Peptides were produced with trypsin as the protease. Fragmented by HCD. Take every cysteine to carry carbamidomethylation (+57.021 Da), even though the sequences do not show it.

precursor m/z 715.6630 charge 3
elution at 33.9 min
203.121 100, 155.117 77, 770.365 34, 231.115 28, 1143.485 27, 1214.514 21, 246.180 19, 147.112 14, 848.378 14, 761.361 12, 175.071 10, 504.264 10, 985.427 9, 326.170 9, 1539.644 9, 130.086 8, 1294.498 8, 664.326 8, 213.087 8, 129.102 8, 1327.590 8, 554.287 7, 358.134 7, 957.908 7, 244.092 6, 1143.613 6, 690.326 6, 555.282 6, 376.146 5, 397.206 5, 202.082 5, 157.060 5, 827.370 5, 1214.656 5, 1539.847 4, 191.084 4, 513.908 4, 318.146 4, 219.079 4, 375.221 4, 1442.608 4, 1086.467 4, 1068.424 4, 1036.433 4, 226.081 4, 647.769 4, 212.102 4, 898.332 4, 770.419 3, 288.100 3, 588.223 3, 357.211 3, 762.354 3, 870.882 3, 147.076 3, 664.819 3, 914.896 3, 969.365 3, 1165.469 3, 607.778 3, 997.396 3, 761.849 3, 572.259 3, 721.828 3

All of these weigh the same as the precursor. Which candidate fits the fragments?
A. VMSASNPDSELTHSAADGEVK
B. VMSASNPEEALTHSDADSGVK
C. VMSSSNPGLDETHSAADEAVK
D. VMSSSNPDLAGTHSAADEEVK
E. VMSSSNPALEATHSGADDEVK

D, i.e. VMSSSNPDLAGTHSAADEEVK. b and y ions matched to peaks: 5 for A, 4 for B, 8 for C, 12 for D and 7 for E.

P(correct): 99%
Marked peaks:
- y1-H2O+, 129.102
- y1-NH3+, 130.086
- int SS-CO, 147.076
- y1+, 147.112
- int SS-H2O, 157.060
- int SS, 175.071
- int MS-CO, 191.084
- int SN, 202.082
- a2+, 203.121
- int NP, 212.102
- int PD, 213.087
- int MS, 219.079
- b2+, 231.115
- y2+, 246.180
- b3+, 318.146
- int PDL, 326.170
- y3-H2O+, 357.211
- y3+, 375.221
- int SSSN, 376.146
- int PDLA, 397.206
- y4+, 504.264
- y11++, 572.259
- y12++, 607.778
- y13++, 664.326
- y6+, 690.326
- y7+, 761.361
- y15-NH3++, 761.849
- y15-NH3++ isotope, 762.354
- y15++, 770.365
- b10-NH3+, 985.427
- b12-NH3+, 1143.485